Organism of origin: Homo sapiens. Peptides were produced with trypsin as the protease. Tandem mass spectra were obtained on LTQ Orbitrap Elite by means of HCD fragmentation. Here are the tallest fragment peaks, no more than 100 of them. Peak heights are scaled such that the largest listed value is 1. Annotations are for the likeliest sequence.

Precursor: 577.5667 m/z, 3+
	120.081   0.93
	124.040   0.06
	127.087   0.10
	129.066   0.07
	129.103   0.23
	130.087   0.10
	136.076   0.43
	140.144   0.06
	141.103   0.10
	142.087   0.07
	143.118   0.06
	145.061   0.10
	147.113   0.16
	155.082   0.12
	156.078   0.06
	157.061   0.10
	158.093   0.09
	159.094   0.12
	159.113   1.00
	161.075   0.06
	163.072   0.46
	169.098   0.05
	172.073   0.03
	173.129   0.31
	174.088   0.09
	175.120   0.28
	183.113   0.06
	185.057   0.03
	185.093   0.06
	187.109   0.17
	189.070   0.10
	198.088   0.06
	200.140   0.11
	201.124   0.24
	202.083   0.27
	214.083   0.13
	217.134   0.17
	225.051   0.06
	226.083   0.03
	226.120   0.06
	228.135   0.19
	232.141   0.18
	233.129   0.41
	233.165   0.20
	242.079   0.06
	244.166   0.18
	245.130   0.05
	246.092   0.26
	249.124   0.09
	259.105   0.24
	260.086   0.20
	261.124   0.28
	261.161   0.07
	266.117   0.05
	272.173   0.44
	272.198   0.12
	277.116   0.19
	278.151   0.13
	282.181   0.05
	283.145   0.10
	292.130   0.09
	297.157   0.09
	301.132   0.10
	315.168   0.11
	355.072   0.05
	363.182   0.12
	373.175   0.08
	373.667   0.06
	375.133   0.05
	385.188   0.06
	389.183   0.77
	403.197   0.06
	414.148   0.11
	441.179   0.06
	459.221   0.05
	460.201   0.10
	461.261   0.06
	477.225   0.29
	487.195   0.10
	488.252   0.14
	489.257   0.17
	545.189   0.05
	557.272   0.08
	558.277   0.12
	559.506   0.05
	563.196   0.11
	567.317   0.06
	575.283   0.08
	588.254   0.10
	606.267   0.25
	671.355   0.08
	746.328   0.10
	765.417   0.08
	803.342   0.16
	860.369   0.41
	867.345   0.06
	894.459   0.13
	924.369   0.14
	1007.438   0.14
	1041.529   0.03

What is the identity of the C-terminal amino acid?
Arginine, symbol R.

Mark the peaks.
* 175.120 = y1
* 232.141 = y2
* 363.182 = y3
* 477.225 = y4
* 606.267 = y5
* 867.345 = y8
* 924.369 = y9
* 189.070 = b2
* 246.092 = b3
* 563.196 = b6
* 158.093 = y1-NH3
* 460.201 = y4-NH3
* 588.254 = y5-H2O
* 746.328 = y7-CH4SO
* 860.369 = y9-CH4SO
* 1007.438 = y10-CH4SO
* 545.189 = b6-H2O
* 161.075 = a2
* 172.073 = int. GGG
* 375.133 = int. ENM
* 120.081 = imm(F)

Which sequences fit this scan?
MGGMEGPFGGGM[Oxidation]ENMGR
Est. probability: 0.99